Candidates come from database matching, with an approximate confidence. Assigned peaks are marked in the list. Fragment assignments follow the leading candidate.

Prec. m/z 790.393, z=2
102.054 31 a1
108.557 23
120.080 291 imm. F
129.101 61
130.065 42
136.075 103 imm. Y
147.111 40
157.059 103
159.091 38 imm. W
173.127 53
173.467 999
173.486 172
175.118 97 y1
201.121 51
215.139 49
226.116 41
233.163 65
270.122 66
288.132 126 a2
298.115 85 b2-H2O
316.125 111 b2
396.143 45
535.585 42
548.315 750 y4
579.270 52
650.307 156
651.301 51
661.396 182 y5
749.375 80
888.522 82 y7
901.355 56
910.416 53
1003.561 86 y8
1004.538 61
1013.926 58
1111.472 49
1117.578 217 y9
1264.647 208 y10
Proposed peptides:
  EWFNDNLIPYLR, fairly high, 90%
Mods: none; Formula: C75H106N18O20; Explained intensity: 49%; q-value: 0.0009; Organism: Labeo rohita

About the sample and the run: Species of origin: Labeo rohita. The sample: material: intestine tissue; treatment: vehicle (PBS injection); time: 48 hours post infection. Proteins were proteolysed with trypsin. The fragmentation method was HCD, and the measurements were made on Orbitrap Fusion.